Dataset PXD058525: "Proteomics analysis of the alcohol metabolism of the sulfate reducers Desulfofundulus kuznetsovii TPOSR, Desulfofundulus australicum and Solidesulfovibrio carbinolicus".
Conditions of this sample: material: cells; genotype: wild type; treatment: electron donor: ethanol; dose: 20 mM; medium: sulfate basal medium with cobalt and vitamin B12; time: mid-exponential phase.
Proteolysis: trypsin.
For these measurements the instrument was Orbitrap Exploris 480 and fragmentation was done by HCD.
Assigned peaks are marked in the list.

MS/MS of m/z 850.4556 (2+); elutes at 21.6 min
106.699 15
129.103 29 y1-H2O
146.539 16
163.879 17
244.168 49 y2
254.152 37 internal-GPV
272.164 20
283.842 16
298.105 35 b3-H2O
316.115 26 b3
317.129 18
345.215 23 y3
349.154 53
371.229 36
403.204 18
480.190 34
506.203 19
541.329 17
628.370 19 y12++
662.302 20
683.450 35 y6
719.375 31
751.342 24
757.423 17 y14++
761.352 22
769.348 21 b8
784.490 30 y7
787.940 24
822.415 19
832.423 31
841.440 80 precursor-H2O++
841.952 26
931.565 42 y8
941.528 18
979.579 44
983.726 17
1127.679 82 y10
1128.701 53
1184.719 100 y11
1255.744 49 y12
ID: EGEEAGPVFTPIKTPK - 99%
Elemental formula: C77H122N18O25 | Precursor error: +8.1 ppm | Backbone bonds with an ion: 10 of 15 | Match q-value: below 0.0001 | From protein: Heterodisulfide reductase subunit A (C3Y92_17695, A0A4P6HU23) | Position in protein: 341-356